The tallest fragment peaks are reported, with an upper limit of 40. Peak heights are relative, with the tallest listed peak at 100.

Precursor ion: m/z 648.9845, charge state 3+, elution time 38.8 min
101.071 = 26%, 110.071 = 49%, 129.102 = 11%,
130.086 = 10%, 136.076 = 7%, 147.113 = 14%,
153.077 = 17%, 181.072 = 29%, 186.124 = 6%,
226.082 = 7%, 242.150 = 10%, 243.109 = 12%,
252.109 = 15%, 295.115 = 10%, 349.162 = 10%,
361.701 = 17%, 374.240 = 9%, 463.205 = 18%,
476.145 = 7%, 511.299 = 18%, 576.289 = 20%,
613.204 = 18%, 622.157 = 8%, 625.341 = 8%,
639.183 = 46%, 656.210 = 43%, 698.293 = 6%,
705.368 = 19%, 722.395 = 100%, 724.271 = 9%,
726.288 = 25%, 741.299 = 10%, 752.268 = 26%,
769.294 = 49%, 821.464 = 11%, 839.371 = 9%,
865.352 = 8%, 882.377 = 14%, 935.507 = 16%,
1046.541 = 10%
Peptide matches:
- (carb)-HNMDDILQNVPNHNIK [0.90]
Mods: carbamylation on the N-terminus
Calculated mass: 1943.9272 Da
Matched intensity: 87%
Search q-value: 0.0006
Annotated peaks:
* 147.113 = y1
* 374.240 = y3
* 511.299 = y4
* 625.341 = y5
* 722.395 = y6
* 361.701 = y6^2
* 821.464 = y7
* 935.507 = y8
* 181.072 = b1
* 295.115 = b2
* 656.210 = b5
* 769.294 = b6
* 882.377 = b7
* 129.102 = y1-H2O
* 130.086 = y1-NH3
* 705.368 = y6-NH3
* 1046.541 = y9-NH3
* 639.183 = b5-NH3
* 752.268 = b6-NH3
* 865.352 = b7-NH3
* 153.077 = a1
* 741.299 = a6
* 242.150 = LQ internal
* 243.109 = QN internal
* 252.109 = NH internal
* 349.162 = PNH internal
* 463.205 = PNHN internal
* 476.145 = NMDD internal
* 576.289 = PNHNI internal
* 101.071 = immonium Q
* 110.071 = immonium H

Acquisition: The protease used was trypsin. Fragmentation was done with HCD.